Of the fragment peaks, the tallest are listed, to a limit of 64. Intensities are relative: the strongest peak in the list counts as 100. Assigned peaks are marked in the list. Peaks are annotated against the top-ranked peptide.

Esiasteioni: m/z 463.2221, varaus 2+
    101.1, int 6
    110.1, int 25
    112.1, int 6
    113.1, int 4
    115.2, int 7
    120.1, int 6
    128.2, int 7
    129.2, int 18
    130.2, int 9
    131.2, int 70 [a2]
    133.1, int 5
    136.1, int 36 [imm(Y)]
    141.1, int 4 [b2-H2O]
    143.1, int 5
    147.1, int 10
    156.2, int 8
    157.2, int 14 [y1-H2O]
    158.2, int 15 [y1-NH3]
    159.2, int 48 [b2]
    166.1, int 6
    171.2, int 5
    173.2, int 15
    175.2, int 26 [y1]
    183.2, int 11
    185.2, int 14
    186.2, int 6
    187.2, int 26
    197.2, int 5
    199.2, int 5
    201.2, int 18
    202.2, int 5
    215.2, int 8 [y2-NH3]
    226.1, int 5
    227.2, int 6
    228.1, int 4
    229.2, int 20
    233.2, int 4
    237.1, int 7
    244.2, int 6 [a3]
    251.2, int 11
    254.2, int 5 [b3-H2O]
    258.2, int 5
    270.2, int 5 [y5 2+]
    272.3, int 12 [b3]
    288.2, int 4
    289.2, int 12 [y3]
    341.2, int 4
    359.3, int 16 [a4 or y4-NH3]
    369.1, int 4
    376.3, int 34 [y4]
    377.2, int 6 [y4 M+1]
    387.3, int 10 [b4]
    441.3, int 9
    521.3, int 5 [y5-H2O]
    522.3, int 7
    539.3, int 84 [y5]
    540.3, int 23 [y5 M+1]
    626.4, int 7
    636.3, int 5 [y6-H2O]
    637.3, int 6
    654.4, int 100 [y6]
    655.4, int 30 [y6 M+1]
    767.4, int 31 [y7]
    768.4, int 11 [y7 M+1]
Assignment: SAIDYSGGR
P(correct): 0.99
Could also be: none
Monoisotopic mass: 924.4301 Da
Precursor error: -0.5 ppm
Explained intensity: 65%
Cleavages seen: 6 of 8
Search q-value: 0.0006
Organism: Apis mellifera
Observed mass: 924.430 Da
Specificity: one end was not made by the enzyme

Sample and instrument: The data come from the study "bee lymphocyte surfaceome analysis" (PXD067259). The sample material stems from Apis mellifera. Recorded for this sample: material: hemocytes; extract: cell-surface tryptic shaving peptides. The digesting enzyme was trypsin. The instrument was Orbitrap Exploris 240, and the fragmentation method was HCD. Fragment m/z values are accurate only to about 0.5.